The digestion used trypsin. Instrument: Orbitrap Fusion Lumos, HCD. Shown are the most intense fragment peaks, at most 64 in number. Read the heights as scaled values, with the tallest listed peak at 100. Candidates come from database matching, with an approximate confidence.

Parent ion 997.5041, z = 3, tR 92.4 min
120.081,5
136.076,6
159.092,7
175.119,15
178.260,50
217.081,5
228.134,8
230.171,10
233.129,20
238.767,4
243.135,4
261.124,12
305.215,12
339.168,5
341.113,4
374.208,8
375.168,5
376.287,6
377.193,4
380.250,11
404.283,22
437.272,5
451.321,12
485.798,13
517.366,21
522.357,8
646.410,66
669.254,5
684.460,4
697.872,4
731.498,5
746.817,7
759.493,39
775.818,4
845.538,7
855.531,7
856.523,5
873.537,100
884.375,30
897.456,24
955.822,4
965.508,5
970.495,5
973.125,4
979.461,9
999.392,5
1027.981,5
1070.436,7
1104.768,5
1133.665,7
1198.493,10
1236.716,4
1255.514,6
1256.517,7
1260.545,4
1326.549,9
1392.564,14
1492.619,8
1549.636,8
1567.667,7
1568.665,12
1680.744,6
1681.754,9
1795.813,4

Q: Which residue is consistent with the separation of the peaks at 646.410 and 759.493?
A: gap=113.083; residue=leucine or isoleucine (L/I); residue mass=113.084

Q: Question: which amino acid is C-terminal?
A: R (arginine).

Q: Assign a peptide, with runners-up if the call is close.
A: (tmtpro)-VIEINPYLLGTM(ox)AGGAADC(cam)SFWER, 90%

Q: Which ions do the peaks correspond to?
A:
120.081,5 [imm(F)]
136.076,6 [imm(Y)]
159.092,7 [imm(W)]
175.119,15 [y1+]
178.260,50 [?]
217.081,5 [?]
228.134,8 [int(IN)]
230.171,10 [?]
233.129,20 [int(PY-CO)]
238.767,4 [?]
243.135,4 [int(IE)]
261.124,12 [int(PY)]
305.215,12 [whole tag]
339.168,5 [?]
341.113,4 [?]
374.208,8 [int(PYL)]
375.168,5 [int(NPY)]
376.287,6 [a1+]
377.193,4 [?]
380.250,11 [?]
404.283,22 [b1+]
437.272,5 [?]
451.321,12 [?]
485.798,13 [?]
517.366,21 [b2+]
522.357,8 [?]
646.410,66 [b3+]
669.254,5 [?]
684.460,4 [?]
697.872,4 [?]
731.498,5 [a4+]
746.817,7 [?]
759.493,39 [b4+]
775.818,4 [?]
845.538,7 [a5+]
855.531,7 [b5-H2O+]
856.523,5 [?]
873.537,100 [b5+]
884.375,30 [y6+]
897.456,24 [?]
955.822,4 [?]
965.508,5 [?]
970.495,5 [?]
973.125,4 [?]
979.461,9 [?]
999.392,5 [y7+]
1027.981,5 [?]
1070.436,7 [y8+]
1104.768,5 [?]
1133.665,7 [b7+]
1198.493,10 [y10+]
1236.716,4 [?]
1255.514,6 [y11+]
1256.517,7 [y11+ isotope]
1260.545,4 [?]
1326.549,9 [y12+]
1392.564,14 [?]
1492.619,8 [?]
1549.636,8 [?]
1567.667,7 [y15-CH4SO+]
1568.665,12 [y15-CH4SO+ isotope]
1680.744,6 [y16-CH4SO+]
1681.754,9 [y16-CH4SO+ isotope]
1795.813,4 [?]

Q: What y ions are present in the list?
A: y1, y6, y7, y8, y10, y11 and y12.